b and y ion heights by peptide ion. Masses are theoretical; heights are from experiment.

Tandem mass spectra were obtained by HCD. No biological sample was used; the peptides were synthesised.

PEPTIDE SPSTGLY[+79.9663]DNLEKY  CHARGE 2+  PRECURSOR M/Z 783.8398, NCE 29
[182.081] 2 y(1)
[185.092] 50 b(2)
[272.124] 25 b(3)
[310.176] 55 y(2)
[373.172] 17 b(4)
[430.193] 9 b(5)
[439.219] 20 y(3)
[543.277] 13 b(6)
[552.303] 7 y(4)
[569.247] 2 y(8)++
[597.758] 11 y(9)++
[648.281] 12 y(10)++
[666.346] 16 y(5)
[691.797] 10 y(11)++
[693.303] 3 b(12)++
[740.324] 66 y(12)++
[781.373] 13 y(6)
[786.307] 8 b(7)
[901.334] 5 b(8)
[1015.377] 17 b(9)
[1024.402] 52 y(7)
[1128.461] 17 b(10)
[1137.486] 29 y(8)
[1194.508] 100 y(9)
[1257.504] 36 b(11)
[1295.556] 51 y(10)
[1382.588] 53 y(11)

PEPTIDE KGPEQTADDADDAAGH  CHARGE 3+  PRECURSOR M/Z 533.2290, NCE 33
[156.077] 100 y(1)
[186.124] 3 b(2)
[213.098] 46 y(2)
[270.642] 4 b(5)++
[284.135] 30 y(3)
[321.166] 5 b(6)++
[328.635] 2 y(7)++
[355.172] 34 y(4)
[356.685] 3 b(7)++
[412.219] 11 b(4)
[414.198] 2 b(8)++
[470.199] 39 y(5)
[471.712] 6 b(9)++
[540.278] 16 b(5)
[585.226] 61 y(6)
[641.325] 33 b(6)
[656.263] 19 y(7)
[712.362] 20 b(7)
[771.290] 10 y(8)
[827.389] 16 b(8)
[886.317] 18 y(9)
[942.416] 37 b(9)
[957.354] 3 y(10)
[1013.453] 3 b(10)

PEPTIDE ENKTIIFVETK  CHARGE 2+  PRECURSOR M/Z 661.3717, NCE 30
[147.113] 13 y(1)
[248.160] 42 y(2)
[372.188] 24 b(3)
[377.203] 27 y(3)
[473.235] 8 b(4)
[476.271] 28 y(4)
[586.320] 7 b(5)
[596.850] 11 y(10)++
[623.340] 83 y(5)
[699.404] 3 b(6)
[736.424] 68 y(6)
[846.472] 3 b(7)
[849.508] 37 y(7)
[945.540] 3 b(8)
[950.556] 100 y(8)
[1074.583] 3 b(9)